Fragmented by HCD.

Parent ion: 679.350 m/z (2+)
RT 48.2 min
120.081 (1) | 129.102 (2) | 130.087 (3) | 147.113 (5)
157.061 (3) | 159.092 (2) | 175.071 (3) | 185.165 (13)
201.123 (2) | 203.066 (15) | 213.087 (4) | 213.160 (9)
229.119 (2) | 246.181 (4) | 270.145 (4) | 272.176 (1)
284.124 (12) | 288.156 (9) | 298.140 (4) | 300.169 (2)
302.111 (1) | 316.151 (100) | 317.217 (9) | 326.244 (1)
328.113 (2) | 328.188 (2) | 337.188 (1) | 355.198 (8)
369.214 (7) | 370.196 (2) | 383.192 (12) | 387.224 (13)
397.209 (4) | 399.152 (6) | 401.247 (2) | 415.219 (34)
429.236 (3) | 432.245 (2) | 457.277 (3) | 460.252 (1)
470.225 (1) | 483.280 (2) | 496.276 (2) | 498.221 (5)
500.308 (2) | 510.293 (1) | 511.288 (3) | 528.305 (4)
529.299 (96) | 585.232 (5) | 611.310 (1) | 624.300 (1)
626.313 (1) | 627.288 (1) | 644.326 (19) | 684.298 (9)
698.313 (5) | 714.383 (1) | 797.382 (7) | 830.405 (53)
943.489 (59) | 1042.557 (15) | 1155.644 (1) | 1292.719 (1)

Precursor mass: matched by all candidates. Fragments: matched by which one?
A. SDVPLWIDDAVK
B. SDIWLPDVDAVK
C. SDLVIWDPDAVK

(C)
How many b and y ions match? 6 for A, 8 for B and 15 for C.

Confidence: fairly high, 90%
Annotation:
b3 316.151
y5 529.299
y8 943.489
y7 830.405
b4 415.219
y6 644.326
b2 203.066
y9 1042.557
a4 387.224
int LV-28 185.165
int PDA 284.124
int PDAV 383.192
y3 317.217
a3 288.156
int LV 213.160
int DPDA 399.152
y1 147.113
int DP 213.087
b5 528.305
b4-18 397.209
y2 246.181
b3-18 298.140
y5-18 511.288
a2 175.071
y1-17 130.087
int DPD 328.113
int DLV 328.188
int DL 229.119
y4 432.245
a5 500.308
y1-18 129.102
imm W 159.092
int DL-28 201.123
int IW 300.169
int LVI 326.244
y6-18 626.313
b5-18 510.293
b6 714.383
y10 1155.644
int IW-28 272.176